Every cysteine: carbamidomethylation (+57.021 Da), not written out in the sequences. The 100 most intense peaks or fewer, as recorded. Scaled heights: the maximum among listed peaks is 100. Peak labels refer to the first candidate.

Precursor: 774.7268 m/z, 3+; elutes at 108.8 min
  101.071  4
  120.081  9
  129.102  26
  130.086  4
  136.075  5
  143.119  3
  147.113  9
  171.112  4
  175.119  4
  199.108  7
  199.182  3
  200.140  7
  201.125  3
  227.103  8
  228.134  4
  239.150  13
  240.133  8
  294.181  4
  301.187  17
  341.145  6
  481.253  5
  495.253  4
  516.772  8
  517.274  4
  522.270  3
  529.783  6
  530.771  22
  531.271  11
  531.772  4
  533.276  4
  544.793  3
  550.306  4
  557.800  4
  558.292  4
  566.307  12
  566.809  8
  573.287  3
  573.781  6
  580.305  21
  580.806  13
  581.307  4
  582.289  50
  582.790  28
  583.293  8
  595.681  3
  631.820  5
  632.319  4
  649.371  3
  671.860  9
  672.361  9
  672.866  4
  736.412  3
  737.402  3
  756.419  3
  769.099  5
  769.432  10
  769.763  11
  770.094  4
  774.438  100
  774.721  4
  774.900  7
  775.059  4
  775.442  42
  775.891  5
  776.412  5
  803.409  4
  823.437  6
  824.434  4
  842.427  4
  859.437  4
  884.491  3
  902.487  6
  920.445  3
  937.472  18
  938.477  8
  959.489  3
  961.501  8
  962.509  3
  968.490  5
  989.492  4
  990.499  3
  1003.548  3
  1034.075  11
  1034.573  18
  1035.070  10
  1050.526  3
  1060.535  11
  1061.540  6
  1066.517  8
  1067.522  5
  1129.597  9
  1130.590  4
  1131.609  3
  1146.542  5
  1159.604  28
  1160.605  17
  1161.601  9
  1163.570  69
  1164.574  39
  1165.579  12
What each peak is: Imm-Q 101.07; Imm-F 120.08; y1-H2O 129.10; y1-NH3 130.09; y1 147.11; a2 171.11; b2 199.11; internal-VQ-CO 200.14; internal-PE 227.10; internal-VQ 228.13; y2 294.18; internal-PEN 341.15; b8++ 495.25; b9++ 530.77; b9++ 13C 531.27; b9++ 13C2 531.77; y4-NH3 533.28; y4 550.31; y10-H2O++ 573.29; y10-NH3++ 573.78; b10++ 580.31; b10++ 13C 580.81; b10++ 13C2 581.31; y10++ 582.29; y10++ 13C 582.79; y10++ 13C2 583.29; y11++ 631.82; y11++ 13C 632.32; y5 649.37; y6 736.41; y7 823.44; y7 13C 824.43; b7 842.43; y8-NH3 920.45; y8 937.47; y8 13C 938.48; a8 961.50; a8 13C 962.51; b8 989.49; b8 13C 990.50; b9 1060.54; b9 13C 1061.54; y9 1066.52; y9 13C 1067.52; a10 1131.61; y10-NH3 1146.54; b10 1159.60; b10 13C 1160.61; b10 13C2 1161.60; y10 1163.57; y10 13C 1164.57; y10 13C2 1165.58
Proposed peptide: TPKEKEEFAVPENSSVQQFK 99%
Mods: none
Molecular formula: C103H160N26O35
Error: +2.0 ppm
Intensity explained: 57%

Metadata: The sample material stems from Homo sapiens. Experimental condition: strain: HCC1937; material: cells; extract: HLA class I bound peptides (immunoprecipitation); method: Q Exactive. Peptides were fragmented with HCD.